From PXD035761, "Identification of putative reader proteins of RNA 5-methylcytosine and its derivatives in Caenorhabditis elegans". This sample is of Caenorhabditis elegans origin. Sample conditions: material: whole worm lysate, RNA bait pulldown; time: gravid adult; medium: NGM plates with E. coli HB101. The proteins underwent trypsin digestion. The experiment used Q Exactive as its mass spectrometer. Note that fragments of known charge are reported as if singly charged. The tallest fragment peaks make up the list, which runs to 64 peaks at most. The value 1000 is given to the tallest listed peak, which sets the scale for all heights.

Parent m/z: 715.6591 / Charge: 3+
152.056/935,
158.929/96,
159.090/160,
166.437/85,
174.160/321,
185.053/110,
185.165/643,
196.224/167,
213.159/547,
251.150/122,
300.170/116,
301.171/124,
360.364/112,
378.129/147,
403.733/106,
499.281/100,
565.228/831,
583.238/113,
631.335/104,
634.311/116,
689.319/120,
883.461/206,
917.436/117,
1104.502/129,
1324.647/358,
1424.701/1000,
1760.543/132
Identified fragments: y7 at 883.46 | y12 at 1424.70 | b3 +DDF at 378.13 | y4-17 at 499.28
Peptide matches:
  DDFDDIPDSEIHETIVER (prob. 0.60)
  another sequence or form (prob. 0.40)